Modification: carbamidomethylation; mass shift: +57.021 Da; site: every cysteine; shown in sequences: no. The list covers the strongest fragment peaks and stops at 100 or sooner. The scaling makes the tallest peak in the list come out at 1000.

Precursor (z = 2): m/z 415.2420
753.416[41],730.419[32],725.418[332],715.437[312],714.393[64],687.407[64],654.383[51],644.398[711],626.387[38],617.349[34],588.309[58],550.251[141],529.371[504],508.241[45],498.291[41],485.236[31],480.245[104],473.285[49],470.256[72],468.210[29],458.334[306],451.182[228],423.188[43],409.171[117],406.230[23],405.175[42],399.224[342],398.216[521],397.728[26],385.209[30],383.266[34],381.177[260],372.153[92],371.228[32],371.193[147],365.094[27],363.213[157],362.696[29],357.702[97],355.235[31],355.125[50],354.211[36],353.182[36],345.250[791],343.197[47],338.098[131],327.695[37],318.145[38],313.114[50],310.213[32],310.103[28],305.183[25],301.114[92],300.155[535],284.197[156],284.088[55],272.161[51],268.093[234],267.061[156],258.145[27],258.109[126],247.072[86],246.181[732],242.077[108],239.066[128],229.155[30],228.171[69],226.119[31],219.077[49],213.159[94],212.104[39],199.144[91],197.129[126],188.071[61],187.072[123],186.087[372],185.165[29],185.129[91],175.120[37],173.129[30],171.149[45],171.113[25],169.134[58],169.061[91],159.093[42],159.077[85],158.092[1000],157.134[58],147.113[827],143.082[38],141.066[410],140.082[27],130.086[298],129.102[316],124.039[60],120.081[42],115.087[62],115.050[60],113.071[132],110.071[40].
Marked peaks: 129.102 is y1-H2O, 130.086 is y1-NH3, 147.113 is y1, 157.134 is int AI-CO, 158.092 is a2, 159.077 is int AD-CO, 169.061 is b2-NH3, 171.149 is int VV-CO, 185.129 is int AI, 185.165 is int IV-CO, 186.087 is b2, 187.072 is int AD, 199.144 is int VV, 213.159 is int IV, 228.171 is y2-H2O, 229.155 is y2-NH3, 246.181 is y2, 258.109 is int ADA, 284.088 is b3-NH3, 284.197 is int AIV, 300.155 is int DAI, 301.114 is b3, 345.250 is y3, 355.125 is b4-NH3, 371.193 is int ADAI, 372.153 is b4, 383.266 is int AIVV, 399.224 is int DAIV, 458.334 is y4, 468.210 is b5-NH3, 485.236 is b5, 529.371 is y5, 626.387 is y6-H2O, 644.398 is y6, 715.437 is y7
Hits:
  NADAIVVK [99%]
Elemental formula: C36H64N10O12; Monoisotopic mass: 828.4705 Da; Precursor mass error: -1.3 ppm; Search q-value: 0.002; Organism: Homo sapiens; Precursor neutral mass: 828.469 Da

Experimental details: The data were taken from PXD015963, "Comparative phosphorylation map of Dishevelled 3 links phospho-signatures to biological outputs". organism=Homo sapiens. Experimental condition: strain: HEK293T; material: cells, anti-FLAG immunoprecipitate (DVL3 gel band); genotype: FLAG-DVL3 overexpression; treatment: NEK2 co-expression; extract: unenriched digest. The digest was prepared with trypsin. Setup: LTQ Orbitrap Elite, HCD.